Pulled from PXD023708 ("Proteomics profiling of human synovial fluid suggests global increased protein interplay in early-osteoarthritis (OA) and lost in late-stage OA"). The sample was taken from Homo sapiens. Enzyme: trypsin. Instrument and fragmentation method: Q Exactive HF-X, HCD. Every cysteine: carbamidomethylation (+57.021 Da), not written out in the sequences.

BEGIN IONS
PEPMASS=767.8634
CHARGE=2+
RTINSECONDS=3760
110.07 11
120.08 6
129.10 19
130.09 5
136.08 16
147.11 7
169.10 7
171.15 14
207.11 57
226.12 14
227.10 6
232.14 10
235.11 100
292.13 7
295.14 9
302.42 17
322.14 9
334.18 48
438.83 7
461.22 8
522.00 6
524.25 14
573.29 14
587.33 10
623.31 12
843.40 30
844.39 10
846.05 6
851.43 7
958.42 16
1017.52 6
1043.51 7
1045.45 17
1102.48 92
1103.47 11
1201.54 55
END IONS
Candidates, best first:
* SFVVGSDGYVYEGR, very strong
PTMs: none | Molecular formula: C69H99N17O23 | Monoisotopic mass: 1533.7100 Da | Mass error: +1.5 ppm | Share of listed intensity explained: 69% | Cleavages seen: 9 of 13 | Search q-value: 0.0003 | Neutral mass: 1533.712 Da | Peptide ends: one end was not made by the enzyme
Fragment assignments: 120.08 (Imm-F), 136.08 (Imm-Y), 207.11 (a(2)), 232.14 (y(2)), 235.11 (b(2)), 334.18 (b(3)), 524.25 (y(4)), 623.31 (y(5)), 843.40 (y(7)), 958.42 (y(8)), 1045.45 (y(9)), 1102.48 (y(10)), 1201.54 (y(11))